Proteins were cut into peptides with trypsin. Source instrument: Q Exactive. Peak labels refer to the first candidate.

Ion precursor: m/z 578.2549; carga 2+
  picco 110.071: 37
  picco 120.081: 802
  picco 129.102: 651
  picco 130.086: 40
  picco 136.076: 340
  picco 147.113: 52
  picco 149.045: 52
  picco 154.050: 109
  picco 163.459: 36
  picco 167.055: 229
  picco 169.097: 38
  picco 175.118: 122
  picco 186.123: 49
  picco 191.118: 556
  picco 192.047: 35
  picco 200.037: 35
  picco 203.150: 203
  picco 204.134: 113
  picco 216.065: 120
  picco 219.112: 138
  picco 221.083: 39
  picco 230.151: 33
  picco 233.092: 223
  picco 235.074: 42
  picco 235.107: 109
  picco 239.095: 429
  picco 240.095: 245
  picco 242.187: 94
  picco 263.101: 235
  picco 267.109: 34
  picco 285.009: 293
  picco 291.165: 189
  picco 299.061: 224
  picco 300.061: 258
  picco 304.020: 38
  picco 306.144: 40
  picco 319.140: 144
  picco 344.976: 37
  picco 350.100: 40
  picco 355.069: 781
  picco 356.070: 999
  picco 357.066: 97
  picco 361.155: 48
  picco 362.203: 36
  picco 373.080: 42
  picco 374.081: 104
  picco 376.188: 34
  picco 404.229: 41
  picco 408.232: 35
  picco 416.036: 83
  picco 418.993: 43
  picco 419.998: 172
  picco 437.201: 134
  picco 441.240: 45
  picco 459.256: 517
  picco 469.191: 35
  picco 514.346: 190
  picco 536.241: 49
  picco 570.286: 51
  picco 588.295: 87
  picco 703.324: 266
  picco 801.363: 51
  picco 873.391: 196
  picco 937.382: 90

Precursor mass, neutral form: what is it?
The expression (m/z − 1.00728) × 2 evaluates to 1154.495 Da.

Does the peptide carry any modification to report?
Yes, it bears oxidation on M4.

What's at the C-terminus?
Residue: lysine (K).

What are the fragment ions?
147.113 is y_1 +K, 204.134 is y_2 +G, 291.165 is y_3 +S, 362.203 is y_4 +A, 459.256 is y_5 +P, 588.295 is y_6 +E, 703.324 is y_7 +D, 937.382 is y_9 +SM[Oxidation], 219.112 is b_2 +AF, 306.144 is b_3 +S, 129.102 is y_1-H2O, 130.086 is y_1-NH3, 186.123 is y_2-H2O, 441.240 is y_5-H2O, 570.286 is y_6-H2O, 873.391 is y_9-CH4SO, 191.118 is a_2, 350.100 is int. SM[Oxidation]D, 120.081 is immonium F

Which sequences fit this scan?
AFSM[Oxidation]DEPASGK, probability 0.99

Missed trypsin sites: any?
No.

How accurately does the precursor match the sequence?
The error is +3.3 ppm, given a calculated m/z of 578.2530.